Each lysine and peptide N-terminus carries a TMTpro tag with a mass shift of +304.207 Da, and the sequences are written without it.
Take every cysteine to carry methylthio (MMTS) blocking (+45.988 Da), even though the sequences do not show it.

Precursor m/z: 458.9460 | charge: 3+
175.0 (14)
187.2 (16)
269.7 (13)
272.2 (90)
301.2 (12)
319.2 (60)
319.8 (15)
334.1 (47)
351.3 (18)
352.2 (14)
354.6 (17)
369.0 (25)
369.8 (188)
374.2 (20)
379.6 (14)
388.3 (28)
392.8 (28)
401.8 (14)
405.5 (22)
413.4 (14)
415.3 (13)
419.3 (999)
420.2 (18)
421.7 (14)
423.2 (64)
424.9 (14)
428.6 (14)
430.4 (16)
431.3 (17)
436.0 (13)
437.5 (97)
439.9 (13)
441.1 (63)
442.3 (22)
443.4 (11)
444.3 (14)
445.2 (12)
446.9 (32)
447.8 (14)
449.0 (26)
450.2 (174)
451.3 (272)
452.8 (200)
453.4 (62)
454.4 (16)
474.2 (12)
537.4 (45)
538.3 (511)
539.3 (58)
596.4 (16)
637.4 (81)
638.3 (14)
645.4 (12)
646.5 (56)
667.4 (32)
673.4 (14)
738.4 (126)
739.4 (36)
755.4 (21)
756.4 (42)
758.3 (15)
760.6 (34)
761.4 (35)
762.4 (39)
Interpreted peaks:
m/z 419.3: b5++
m/z 538.3: y2
m/z 451.3: y1
m/z 369.8: b4++
m/z 738.4: b4
m/z 637.4: y3
m/z 319.2: y3++
m/z 539.3: y2 M+1
m/z 762.4: y5-NH3
m/z 739.4: b4 M+1
m/z 761.4: y5-H2O
m/z 667.4: b3
m/z 638.3: y3 M+1
Interpretation: YQAAVSK, probability 0.99
Mods: only the fixed ones | Calculated monoisotopic mass: 1373.8164 Da | Matched intensity: 60% | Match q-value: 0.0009 | Species: Homo sapiens | Observed mass: 1373.816 Da | Order not fixed by the main ion series: Y1-A3

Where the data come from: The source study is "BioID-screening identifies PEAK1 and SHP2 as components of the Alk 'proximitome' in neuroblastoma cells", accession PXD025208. In terms of species, the sample is from Homo sapiens. The proteins underwent trypsin digestion. Acquired on Orbitrap Fusion Lumos with CID. Low-resolution MS/MS; allow 0.5 m/z on fragment masses.